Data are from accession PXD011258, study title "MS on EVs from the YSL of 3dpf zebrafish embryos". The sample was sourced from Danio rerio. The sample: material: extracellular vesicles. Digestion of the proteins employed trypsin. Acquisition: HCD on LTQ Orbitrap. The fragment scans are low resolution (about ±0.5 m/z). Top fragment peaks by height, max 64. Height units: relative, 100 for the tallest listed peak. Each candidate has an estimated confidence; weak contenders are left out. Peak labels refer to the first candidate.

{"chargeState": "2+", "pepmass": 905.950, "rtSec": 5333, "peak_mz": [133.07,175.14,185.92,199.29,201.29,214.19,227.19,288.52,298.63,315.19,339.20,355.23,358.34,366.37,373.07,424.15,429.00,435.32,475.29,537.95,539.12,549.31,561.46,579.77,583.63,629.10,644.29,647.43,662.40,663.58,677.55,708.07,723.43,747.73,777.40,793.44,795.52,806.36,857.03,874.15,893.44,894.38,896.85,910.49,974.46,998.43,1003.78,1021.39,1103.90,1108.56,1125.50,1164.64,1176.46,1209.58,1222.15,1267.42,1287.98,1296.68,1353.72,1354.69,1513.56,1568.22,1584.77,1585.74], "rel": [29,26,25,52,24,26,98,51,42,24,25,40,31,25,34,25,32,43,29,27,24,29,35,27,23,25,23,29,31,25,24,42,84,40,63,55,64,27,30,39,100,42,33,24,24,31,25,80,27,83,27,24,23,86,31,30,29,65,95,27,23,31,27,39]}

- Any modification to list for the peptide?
  Yes, the peptide bears carbamidomethylation on C4 and carbamidomethylation on C12.

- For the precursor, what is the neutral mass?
  With 1.00728 as the proton mass, (m/z − 1.00728) × 2 = 1809.885 Da.

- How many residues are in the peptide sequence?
  Residue count: 16.

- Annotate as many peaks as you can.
  893.44: y7+
227.19: b2+
1353.72: y12+
1209.58: y10+
723.43: y5+
1108.56: y9+
1021.39: y8+
1296.68: y11+
199.29: a2+
435.32: y3+
894.38: y7+ M+1
896.85: p-H2O++
1584.77: y14+
1354.69: y12+ M+1
175.14: y1+
677.55: y12++

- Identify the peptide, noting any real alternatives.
  LIAC[Carbamidomethyl]GSTSQGIC[Carbamidomethyl]QFLR (0.99)

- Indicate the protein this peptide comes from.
  Plexin-A1 (plxna1a, A0A8M6Z3W4), residues 125 to 140 (not unique: other genes encoding it, 1).